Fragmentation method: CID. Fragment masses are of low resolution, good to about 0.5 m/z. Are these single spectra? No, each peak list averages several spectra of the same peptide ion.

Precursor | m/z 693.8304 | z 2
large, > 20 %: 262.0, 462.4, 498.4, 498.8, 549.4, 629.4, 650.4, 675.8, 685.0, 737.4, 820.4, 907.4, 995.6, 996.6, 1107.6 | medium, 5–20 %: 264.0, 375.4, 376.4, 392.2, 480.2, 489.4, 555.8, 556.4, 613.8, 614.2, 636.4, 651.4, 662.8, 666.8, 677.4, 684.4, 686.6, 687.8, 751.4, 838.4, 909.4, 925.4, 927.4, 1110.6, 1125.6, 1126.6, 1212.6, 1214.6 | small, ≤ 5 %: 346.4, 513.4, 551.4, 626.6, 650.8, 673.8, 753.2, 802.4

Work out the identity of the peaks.
y3 (375.4), y4 (462.4), y5 (549.4), y6 (650.4), y7 (751.4), y9 (995.6), y9^2 (498.4), y10 (1110.6), y10^2 (555.8), y11^2 (629.4), b3 (392.2), b5 (636.4), b6 (737.4), b7 (838.4), b8 (925.4), b10 (1125.6), b11 (1212.6), b7-18 (820.4), b8-18 (907.4), b10-18 (1107.6), b4 or y9-18^2 (489.4), parent-18^2 (685.0), y9 iso1 (996.6), b10 iso1 (1126.6)

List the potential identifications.
[+42.0106]-SFDPFTTSSLSR (prob. 99%)

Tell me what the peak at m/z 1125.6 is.
The ion at m/z 1125.6 is b10, corresponding to the first 10 residues (SFDPFTTSSL), charge 1+.

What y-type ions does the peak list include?
y3, y4, y5, y6, y7, y9, y10 and y11.

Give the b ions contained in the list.
b3, b5, b6, b7, b8, b10 and b11.